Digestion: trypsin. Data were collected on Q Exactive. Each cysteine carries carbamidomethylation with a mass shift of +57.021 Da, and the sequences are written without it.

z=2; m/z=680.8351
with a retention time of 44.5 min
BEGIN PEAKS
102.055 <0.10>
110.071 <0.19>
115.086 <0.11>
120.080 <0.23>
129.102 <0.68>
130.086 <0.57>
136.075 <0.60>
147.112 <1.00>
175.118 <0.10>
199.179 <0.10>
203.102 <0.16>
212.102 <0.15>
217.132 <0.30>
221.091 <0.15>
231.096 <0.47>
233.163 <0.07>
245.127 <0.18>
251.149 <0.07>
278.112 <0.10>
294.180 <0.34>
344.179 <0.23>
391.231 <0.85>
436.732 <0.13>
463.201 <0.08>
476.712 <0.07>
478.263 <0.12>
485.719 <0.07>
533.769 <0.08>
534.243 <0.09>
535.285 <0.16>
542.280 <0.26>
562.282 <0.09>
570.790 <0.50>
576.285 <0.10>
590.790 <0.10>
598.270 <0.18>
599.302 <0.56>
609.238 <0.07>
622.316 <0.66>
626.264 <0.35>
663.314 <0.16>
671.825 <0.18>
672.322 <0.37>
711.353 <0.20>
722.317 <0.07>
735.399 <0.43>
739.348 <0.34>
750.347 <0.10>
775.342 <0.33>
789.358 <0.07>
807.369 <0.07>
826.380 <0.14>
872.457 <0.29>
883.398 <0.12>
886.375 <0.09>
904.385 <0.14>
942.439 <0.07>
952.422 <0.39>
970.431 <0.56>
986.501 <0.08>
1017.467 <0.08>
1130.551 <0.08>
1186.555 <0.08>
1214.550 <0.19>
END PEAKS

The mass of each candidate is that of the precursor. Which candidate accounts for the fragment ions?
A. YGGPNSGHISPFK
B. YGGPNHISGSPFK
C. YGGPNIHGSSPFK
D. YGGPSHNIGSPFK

YGGPNHISGSPFK, option B.

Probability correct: 99%
Matched peaks:
110.07: imm(H)
120.08: imm(F)
129.10: y1-18
130.09: y1-17
136.08: imm(Y)
147.11: y1
212.10: internal-PN
217.13: internal-PF-28
221.09: b2
245.13: internal-PF
251.15: internal-HI
278.11: b3
294.18: y2
391.23: y3
436.73: y8(2+)
476.71: b10-18(2+)
478.26: y4
485.72: b10(2+)
533.77: y10-17(2+)
534.24: b11(2+)
535.29: y5
542.28: y10(2+)
562.28: y11-17(2+)
570.79: y11(2+)
590.79: y12-17(2+)
598.27: a6
599.30: y12(2+)
609.24: b6-17
622.32: y6
626.26: b6
671.83: precursor-18(2+)
672.32: precursor-17(2+)
711.35: a7
722.32: b7-17
735.40: y7
739.35: b7
826.38: b8
872.46: y8
883.40: b9
942.44: a10
952.42: b10-18
970.43: b10
986.50: y9
1186.56: a12
1214.55: b12